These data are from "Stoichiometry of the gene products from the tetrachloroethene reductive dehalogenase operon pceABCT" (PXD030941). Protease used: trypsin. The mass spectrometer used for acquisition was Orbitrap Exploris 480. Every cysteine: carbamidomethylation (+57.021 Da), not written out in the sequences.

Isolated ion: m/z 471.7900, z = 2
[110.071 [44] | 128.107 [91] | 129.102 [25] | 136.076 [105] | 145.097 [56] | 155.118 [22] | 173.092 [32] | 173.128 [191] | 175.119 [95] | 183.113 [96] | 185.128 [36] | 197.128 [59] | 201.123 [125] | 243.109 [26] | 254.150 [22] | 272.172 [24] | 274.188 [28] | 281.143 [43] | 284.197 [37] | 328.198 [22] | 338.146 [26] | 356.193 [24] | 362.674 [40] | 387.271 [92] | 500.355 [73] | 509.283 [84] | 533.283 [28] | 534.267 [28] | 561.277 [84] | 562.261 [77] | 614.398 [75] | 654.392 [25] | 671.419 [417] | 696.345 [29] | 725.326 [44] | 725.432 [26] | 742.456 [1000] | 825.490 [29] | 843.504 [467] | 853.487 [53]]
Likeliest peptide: VTAGNIIVR
Match confidence: 99%
Other contenders: none in contention
Elemental formula: C41H75N13O12
Calculated mass: 941.5658 Da
Precursor mass error: -0.4 ppm
Bonds covered: 8 of 8
Termini: one end was not made by the enzyme
Order not fixed by the main ion series: none
Assigned peaks:
* 145.10 = internal TA-CO
* 173.09 = internal TA
* 173.13 = a2+
* 175.12 = y1+
* 183.11 = b2-H2O+
* 201.12 = b2+
* 243.11 = internal AGN
* 254.15 = b3-H2O+
* 274.19 = y2+
* 356.19 = internal AGNI
* 387.27 = y3+
* 500.36 = y4+
* 614.40 = y5+
* 654.39 = y6-NH3+
* 671.42 = y6+
* 725.43 = y7-NH3+
* 742.46 = y7+
* 825.49 = y8-H2O+
* 843.50 = y8+